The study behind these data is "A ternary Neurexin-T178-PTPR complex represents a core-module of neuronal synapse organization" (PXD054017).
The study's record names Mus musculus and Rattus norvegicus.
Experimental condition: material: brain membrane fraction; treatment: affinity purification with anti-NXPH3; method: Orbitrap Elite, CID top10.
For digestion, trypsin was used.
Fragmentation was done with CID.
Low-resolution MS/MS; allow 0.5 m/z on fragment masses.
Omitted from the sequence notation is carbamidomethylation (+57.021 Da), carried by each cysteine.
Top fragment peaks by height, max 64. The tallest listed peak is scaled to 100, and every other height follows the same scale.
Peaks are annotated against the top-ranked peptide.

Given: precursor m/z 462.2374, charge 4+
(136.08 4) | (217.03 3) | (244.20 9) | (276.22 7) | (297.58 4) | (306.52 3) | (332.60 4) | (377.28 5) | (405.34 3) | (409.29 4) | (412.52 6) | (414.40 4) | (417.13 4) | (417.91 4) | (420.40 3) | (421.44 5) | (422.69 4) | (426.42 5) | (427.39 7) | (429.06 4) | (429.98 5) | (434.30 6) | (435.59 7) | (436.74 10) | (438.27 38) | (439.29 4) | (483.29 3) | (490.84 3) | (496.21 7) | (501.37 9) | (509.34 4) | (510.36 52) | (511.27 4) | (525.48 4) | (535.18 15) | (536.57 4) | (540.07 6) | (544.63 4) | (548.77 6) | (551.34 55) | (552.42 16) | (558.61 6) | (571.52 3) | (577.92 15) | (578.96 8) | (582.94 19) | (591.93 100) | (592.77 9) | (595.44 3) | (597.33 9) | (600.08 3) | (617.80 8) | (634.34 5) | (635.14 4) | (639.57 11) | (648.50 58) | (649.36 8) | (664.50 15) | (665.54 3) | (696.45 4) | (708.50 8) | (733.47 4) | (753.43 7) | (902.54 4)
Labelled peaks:
y2	244.20
y4	438.27
y5	551.34
y6	664.50
y10++	617.80
b8++	436.74
b9++	510.36
b10++	591.93
b11++	648.50
b13++	733.47
b14+++	535.18
b9-H2O++	501.37
b10-H2O++	582.94
b11-H2O++	639.57
immonium Y	136.08
y4 isotope	439.29
y5 isotope	552.42
y6 isotope	665.54
Peptide: SDKHGSPYFYLLGHPK [firm, 99%]
Molecular formula: C87H124N22O23
Monoisotopic mass: 1844.9210 Da
Precursor error: -0.3 ppm
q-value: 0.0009
Residues whose order the peaks leave open: S1-S6, P7-Y8, P15-K16